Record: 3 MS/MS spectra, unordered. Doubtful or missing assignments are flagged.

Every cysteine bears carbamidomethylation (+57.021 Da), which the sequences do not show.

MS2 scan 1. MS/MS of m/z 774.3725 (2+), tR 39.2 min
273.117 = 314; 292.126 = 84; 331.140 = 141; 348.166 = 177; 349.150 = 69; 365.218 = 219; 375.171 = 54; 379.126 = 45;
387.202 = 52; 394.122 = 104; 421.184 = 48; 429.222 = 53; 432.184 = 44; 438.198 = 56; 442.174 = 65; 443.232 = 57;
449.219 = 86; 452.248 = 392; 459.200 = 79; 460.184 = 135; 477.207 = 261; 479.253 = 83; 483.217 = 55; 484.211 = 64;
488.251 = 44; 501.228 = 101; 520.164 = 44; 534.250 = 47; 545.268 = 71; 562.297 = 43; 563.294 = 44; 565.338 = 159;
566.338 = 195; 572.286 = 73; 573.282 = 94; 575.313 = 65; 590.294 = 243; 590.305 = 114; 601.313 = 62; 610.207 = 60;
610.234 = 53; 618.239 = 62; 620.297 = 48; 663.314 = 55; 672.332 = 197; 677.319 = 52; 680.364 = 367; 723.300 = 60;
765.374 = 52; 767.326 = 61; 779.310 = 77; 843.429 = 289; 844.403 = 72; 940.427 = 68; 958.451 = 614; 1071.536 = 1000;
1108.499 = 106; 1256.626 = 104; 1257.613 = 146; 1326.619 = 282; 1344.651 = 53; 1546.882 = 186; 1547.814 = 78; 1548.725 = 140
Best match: GFSGQIDYDLSFAK (confidence 99%)
Labelled peaks: 273.117 is int SGQ | 292.126 is b3 | 331.140 is b4-H2O | 349.150 is b4 | 365.218 is y3 | 394.122 is int DYD | 452.248 is y4 | 459.200 is b5-H2O | 460.184 is b5-NH3 | 477.207 is b5 | 562.297 is a6 | 565.338 is y5 | 572.286 is b6-H2O | 590.294 is b6 | 620.297 is y11-NH3++ | 663.314 is y12-H2O++ | 672.332 is y12++ | 680.364 is y6 | 765.374 is precursor-H2O++ | 843.429 is y7 | 940.427 is y8-H2O | 958.451 is y8 | 1071.536 is y9 | 1256.626 is y11 | 1326.619 is y12-NH3

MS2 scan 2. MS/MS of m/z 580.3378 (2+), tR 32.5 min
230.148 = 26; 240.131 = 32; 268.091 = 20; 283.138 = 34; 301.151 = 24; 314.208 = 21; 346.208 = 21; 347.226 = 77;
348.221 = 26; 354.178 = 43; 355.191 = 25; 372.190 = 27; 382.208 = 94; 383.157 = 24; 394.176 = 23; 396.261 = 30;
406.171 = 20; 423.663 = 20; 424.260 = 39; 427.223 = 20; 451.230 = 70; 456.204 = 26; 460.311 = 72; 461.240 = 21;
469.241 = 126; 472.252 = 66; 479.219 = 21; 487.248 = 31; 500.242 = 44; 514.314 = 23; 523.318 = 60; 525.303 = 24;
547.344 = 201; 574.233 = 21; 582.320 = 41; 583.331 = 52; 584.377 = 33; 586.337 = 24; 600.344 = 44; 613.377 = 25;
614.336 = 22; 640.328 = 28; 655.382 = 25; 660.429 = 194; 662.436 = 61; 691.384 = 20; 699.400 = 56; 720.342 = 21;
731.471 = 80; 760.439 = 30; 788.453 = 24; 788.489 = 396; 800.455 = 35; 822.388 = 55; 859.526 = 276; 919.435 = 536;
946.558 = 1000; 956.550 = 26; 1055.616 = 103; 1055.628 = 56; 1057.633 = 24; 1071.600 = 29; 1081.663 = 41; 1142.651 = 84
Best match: NVSAGAISIVTK (confidence 99%)
Labelled peaks: 230.148 is y2-H2O | 283.138 is b3-H2O | 301.151 is b3 | 314.208 is int ISI | 347.226 is y3 | 354.178 is b4-H2O | 372.190 is b4 | 460.311 is y4 | 472.252 is a6 | 500.242 is b6 | 514.314 is y11-H2O++ | 523.318 is y11++ | 547.344 is y5 | 660.429 is y6 | 731.471 is y7 | 788.489 is y8 | 859.526 is y9 | 946.558 is y10

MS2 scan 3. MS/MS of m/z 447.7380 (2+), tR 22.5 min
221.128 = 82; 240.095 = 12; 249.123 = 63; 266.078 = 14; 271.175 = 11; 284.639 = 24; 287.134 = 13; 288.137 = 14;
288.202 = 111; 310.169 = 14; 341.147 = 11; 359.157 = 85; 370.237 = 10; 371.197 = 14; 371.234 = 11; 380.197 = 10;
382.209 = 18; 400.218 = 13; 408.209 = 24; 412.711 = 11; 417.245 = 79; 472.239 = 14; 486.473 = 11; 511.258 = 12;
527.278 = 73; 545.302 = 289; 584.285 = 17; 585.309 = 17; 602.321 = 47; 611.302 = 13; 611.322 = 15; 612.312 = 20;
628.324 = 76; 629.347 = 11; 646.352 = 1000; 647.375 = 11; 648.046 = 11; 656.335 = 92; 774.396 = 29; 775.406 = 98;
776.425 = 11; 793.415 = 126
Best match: TFTQEIR (confidence 70%) or TFTQELR (confidence 30%)
Mass alone cannot separate the I and L versions.
Labelled peaks, assuming the first: 221.128 is a2 | 249.123 is b2 | 271.175 is y2-NH3 | 288.202 is y2 | 341.147 is int TQE-H2O | 359.157 is int TQE | 400.218 is y3-NH3 | 417.245 is y3 | 472.239 is int TQEI | 545.302 is y4 | 646.352 is y5 | 775.406 is y6-H2O | 793.415 is y6

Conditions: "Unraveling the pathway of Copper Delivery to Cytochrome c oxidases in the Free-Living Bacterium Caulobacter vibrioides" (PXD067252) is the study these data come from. Source species: Caulobacter vibrioides NA1000. Recorded for this sample: strain: NA1000; material: whole cells. Proteins were digested with trypsin. The peptides were measured on timsTOF Pro.